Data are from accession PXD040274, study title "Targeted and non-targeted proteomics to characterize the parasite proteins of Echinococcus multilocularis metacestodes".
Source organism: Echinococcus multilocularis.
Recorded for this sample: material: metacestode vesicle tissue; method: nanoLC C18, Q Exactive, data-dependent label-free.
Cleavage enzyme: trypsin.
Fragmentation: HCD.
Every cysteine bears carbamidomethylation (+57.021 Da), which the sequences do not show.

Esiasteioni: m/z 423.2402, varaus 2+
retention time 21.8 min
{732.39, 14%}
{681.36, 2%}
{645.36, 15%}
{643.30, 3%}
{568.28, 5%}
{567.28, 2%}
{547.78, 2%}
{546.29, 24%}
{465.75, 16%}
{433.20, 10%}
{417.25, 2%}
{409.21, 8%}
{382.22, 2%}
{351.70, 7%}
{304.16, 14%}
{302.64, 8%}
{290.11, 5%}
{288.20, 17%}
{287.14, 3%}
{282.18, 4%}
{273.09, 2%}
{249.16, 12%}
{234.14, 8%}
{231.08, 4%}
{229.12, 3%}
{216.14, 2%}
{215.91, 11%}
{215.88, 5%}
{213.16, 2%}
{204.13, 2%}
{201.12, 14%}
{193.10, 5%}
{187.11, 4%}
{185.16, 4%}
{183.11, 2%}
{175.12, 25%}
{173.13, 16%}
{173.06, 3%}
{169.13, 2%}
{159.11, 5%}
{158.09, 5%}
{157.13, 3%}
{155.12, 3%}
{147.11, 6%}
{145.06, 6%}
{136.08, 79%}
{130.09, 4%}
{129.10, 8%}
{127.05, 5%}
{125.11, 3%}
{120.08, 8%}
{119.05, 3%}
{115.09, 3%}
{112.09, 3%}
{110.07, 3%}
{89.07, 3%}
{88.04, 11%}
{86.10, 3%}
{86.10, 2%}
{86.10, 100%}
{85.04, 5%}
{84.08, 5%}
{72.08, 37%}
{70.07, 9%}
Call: LSVLEER, 99%
Modifications: none
Molecular formula: C36H64N10O13
Backbone bonds with an ion: 6 of 6
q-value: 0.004
Protein: 40S ribosomal protein S4 (A0A068Y6Z3)
Location: 247-253
Species: Echinococcus multilocularis
Residues the ladder does not order: none
Peak annotations:
  72.08 immonium V
  86.10 immonium L/I
  112.09 immonium R-NH3
  158.09 y1-NH3
  159.11 internal-SV-CO
  173.13 a2
  175.12 y1
  183.11 b2-H2O
  185.16 internal-VL-CO
  187.11 internal-SV
  201.12 b2
  213.16 internal-VL
  282.18 b3-H2O
  287.14 y2-NH3
  304.16 y2
  433.20 y3
  546.29 y4
  645.36 y5
  732.39 y6